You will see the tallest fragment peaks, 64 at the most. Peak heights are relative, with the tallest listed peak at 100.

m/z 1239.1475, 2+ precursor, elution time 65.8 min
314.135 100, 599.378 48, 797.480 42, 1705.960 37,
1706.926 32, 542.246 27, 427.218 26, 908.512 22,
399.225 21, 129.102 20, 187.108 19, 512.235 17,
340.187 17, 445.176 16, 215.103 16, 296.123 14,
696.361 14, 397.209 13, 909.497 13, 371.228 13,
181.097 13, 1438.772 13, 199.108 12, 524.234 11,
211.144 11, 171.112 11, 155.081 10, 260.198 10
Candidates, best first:
- DVMPTDLPGLEDLGVQPTPLELK, 0.90
PTMs: none; Calculated monoisotopic mass: 2476.2771 Da; Precursor mass error: +1.4 ppm; Bonds covered: 6 of 22; Source protein: NADH dehydrogenase [ubiquinone] 1 alpha subcomplex subunit 9, mitochondrial (Ndufa9, Q9DC69); Order not shown by the fragments: D1-V2, M3-L7, P8-L10, E11-Q16, P17-T18, P19-E21, L22-K23
Peak identities: 129.102 [y_1-H2O], 187.108 [a_2], 215.103 [b_2], 260.198 [y_2], 296.123 [int(PTD-H2O)], 314.135 [int(PTD)], 340.187 [int(PLE)], 371.228 [y_3-H2O], 397.209 [int(PGLE)], 427.218 [int(PTDL)], 445.176 [int(MPTD)], 512.235 [int(PGLED)], 599.378 [y_5], 797.480 [y_7], 908.512 [y_8-NH3], 1438.772 [y_13], 1705.960 [y_16]

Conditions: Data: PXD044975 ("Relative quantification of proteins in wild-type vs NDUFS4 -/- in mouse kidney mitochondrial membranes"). The sample was prepared from Mus musculus. Protein cleavage by trypsin. The peptide ions were fragmented by HCD; the mass spectrometer was Q Exactive HF.